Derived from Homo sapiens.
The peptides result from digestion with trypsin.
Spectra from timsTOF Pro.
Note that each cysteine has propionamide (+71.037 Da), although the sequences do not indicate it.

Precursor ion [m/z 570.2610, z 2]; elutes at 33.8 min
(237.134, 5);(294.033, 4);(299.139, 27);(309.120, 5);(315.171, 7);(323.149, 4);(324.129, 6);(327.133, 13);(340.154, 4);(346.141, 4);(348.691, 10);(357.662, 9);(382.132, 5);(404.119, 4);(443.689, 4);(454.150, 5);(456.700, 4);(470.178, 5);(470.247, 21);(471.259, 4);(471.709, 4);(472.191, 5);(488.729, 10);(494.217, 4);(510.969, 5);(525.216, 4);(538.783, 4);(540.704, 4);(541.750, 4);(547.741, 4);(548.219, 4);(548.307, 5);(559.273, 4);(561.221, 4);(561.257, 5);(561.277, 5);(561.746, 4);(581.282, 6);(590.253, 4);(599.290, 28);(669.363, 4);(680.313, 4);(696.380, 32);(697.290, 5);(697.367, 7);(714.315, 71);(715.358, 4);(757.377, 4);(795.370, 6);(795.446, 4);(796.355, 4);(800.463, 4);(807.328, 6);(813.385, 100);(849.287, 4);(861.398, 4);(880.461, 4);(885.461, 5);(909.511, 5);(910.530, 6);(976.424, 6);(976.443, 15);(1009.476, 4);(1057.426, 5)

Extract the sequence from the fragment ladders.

The precursor m/z of 570.2610 at charge 2+ translates to a neutral mass of 1138.507 Da.

y series, reading in from the C-terminus, initial value water plus a proton (19.018):
y? 470.247: +451.229 = unidentified residues
y? 599.290: +129.043 = E
y? 714.315: +115.025 = D
y? 813.385: +99.070 = V
y? 976.443: +163.058 = Y
From: last y ion; to: whole peptide (MH+); difference: 163.07 = Y

b series, N-terminal residue first, counted from a proton (1.007):
b2 327.133: +326.126 = a mass that would fit Y + Y
b? 807.328: +480.195 = unidentified residues
Difference between MH+ less water and the last b ion: 314.18 = a gap that fits K + W (order open)

Joining the ladders at b 807.328 and y 470.247: 137.05 = H

From these steps alone: YYVDEH{314.18}.

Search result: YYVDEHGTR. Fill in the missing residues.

The gap of 314.18 is GTR, calculated 314.170.
The whole peptide comes to 1138.504 Da, against 1138.507 measured.

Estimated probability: 99%
Fragment ions: 299.139 = a2 | 309.120 = b2-H2O | 324.129 = int(EHG) | 327.133 = b2 | 357.662 = y6++ | 470.247 = y4 | 488.729 = y8++ | 561.257 = precursor-H2O++ | 561.746 = precursor-NH3++ | 581.282 = y5-H2O | 599.290 = y5 | 697.290 = y6-NH3 | 714.315 = y6 | 795.370 = y7-H2O | 796.355 = y7-NH3 | 807.328 = b6 | 813.385 = y7 | 976.443 = y8